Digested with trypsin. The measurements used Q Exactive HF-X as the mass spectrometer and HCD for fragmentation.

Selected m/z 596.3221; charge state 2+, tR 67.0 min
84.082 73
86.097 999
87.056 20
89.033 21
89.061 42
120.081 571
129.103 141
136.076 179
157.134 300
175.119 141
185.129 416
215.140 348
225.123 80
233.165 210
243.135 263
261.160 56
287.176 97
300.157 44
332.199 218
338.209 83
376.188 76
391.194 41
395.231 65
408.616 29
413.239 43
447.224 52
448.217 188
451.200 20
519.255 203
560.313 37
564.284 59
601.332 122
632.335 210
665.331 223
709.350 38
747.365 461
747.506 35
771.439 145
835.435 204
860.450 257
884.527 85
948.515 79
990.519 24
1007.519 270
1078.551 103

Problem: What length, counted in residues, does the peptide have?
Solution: Residues: 11.

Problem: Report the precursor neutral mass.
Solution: Subtract 1.00728 from the m/z and multiply the result by 2: 1190.630 Da.

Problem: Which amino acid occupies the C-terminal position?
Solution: Arginine (R)

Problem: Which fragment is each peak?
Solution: y1 +R 175.12 | y3 +SE 391.19 | y4 +G 448.22 | y5 +A 519.26 | y6 +L 632.34 | y7 +D 747.37 | y8 +I 860.45 | y9 +F 1007.52 | y10 +A 1078.55 | b2 +IA 185.13 | b3 +F 332.20 | b5 +ID 560.31 | a2 157.13 | internal-FI-CO 233.17 | internal-FI 261.16 | internal-DLA 300.16 | internal-FID 376.19 | internal-IDLA 413.24 | internal-AFID 447.22 | imm(L/I) 86.10 | imm(F) 120.08

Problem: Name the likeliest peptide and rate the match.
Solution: IAFIDLAGSER
Estimated confidence: 0.99

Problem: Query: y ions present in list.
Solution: y1, y3, y4, y5, y6, y7, y8, y9 and y10.

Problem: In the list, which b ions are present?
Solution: b2, b3 and b5.